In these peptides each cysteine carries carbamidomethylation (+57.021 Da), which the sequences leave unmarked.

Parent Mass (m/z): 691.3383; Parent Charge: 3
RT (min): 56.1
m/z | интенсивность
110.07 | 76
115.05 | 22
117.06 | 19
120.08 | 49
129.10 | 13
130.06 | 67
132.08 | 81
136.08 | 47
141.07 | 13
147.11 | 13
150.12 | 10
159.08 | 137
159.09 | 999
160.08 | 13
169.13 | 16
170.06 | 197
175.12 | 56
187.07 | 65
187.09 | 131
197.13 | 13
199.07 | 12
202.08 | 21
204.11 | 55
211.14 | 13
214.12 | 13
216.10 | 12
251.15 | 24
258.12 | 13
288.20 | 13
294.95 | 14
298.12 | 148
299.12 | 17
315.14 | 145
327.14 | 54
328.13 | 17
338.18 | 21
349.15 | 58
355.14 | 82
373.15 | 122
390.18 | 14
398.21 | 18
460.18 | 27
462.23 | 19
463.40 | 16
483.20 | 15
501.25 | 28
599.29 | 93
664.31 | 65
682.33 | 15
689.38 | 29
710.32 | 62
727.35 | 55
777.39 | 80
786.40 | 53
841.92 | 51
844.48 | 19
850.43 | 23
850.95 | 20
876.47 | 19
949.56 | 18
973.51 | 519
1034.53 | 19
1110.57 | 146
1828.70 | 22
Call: DAWQSNFLHPVIYYYR (0.99)
Precursor mass error: -1.0 ppm | Share of listed intensity explained: 68% | Bond coverage: 10 of 15 | Residues whose order the peaks leave open: D1-A2, S5-L8
Assignments: {"159.09": "immonium W", "973.51": "y(7)", "1110.57": "y(8)", "315.14": "int WQ", "159.08": "a(2)", "373.15": "b(3)", "355.14": "b(3)-H2O", "777.39": "y(5)", "110.07": "immonium H", "187.07": "b(2)", "664.31": "y(4)", "349.15": "int SNF", "175.12": "y(1)", "786.40": "y(12)++", "841.92": "y(13)-NH3++", "120.08": "immonium F", "136.08": "immonium Y", "251.15": "int LH", "850.43": "y(13)++", "202.08": "int SN", "338.18": "y(2)", "876.47": "y(6)", "462.23": "int SNFL", "398.21": "int FLH", "169.13": "int PV-CO", "483.20": "b(4)-H2O", "258.12": "int AW", "197.13": "int PV", "216.10": "int QS"}

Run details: The sample material stems from Homo sapiens. The peptide ions were fragmented by HCD.